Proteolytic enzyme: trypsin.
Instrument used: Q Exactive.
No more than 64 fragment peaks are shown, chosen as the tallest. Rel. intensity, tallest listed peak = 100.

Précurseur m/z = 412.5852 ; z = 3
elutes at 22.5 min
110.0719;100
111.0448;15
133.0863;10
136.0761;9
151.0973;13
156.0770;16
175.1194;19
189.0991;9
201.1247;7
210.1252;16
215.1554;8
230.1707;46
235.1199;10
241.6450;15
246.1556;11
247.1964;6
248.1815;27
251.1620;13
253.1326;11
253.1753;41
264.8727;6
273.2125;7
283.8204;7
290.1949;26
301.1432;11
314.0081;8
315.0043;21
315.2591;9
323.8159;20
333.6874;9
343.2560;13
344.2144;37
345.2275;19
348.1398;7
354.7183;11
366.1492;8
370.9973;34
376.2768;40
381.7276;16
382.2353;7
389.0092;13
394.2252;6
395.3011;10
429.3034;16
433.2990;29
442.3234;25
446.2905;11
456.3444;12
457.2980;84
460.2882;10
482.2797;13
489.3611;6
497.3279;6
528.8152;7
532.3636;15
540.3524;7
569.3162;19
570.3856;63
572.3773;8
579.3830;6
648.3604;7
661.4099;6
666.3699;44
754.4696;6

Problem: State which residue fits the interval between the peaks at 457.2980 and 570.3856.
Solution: The peaks are 113.0876 apart, matching leucine or isoleucine (L/I) with residue mass 113.0841.

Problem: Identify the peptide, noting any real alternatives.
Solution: (tmt)-NILPSHVAR (almost certain, 99%)

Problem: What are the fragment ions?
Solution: 110.0719: Imm-H, 175.1194: y1, 230.1707: cleaved tag, 241.6450: y4^2, 246.1556: y2, 333.6874: y6^2, 344.2144: b1, 345.2275: y3, 429.3034: a2, 457.2980: b2, 482.2797: y4, 569.3162: y5, 570.3856: b3, 648.3604: y6-H2O, 666.3699: y6, 754.4696: b5